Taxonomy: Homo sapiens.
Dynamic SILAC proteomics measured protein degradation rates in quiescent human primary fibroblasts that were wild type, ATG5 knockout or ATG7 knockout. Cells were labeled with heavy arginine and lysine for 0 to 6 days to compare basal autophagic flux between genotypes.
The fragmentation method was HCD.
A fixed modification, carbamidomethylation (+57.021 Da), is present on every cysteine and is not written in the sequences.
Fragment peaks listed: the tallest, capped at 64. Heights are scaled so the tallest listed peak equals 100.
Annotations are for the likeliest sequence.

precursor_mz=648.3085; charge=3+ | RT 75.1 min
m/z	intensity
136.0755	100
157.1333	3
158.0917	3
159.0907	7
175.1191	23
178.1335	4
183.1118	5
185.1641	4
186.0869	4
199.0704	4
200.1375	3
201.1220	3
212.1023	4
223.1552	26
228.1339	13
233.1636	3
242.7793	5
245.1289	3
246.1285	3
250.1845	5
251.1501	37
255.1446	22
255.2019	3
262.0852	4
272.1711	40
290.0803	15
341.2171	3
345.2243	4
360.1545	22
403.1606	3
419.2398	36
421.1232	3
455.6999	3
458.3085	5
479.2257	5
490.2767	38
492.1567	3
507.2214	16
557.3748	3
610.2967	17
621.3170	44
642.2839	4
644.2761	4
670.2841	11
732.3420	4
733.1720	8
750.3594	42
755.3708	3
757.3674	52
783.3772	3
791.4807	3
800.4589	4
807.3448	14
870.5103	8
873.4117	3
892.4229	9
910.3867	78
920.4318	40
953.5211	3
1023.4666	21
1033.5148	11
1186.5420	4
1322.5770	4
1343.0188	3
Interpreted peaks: 136.0755 -> Imm-Y, 910.3867 -> y7, 757.3674 -> b6, 621.3170 -> y5, 750.3594 -> y6, 272.1711 -> y2, 920.4318 -> b7, 490.2767 -> y4, 251.1501 -> b2, 419.2398 -> y3, 223.1552 -> a2, 175.1191 -> y1, 360.1545 -> int PFD, 255.1446 -> y2-NH3, 1023.4666 -> y8, 610.2967 -> b5, 507.2214 -> int PFDF, 290.0803 -> int CE, 1033.5148 -> b8, 670.2841 -> int PFDFY, 1186.5420 -> y9, 1322.5770 -> b10, 732.3420 -> y6-H2O, 262.0852 -> int CE-CO, 421.1232 -> int CEM, 245.1289 -> int PF, 492.1567 -> int CEMA, 455.6999 -> y7²⁺, 158.0917 -> y1-NH3
Ranking:
  HIPFDFYLCEMAFPR | 99%
Chemical formula: C92H127N21O22S2 | Matched intensity: 81% | Precursor neutral mass: 1941.904 Da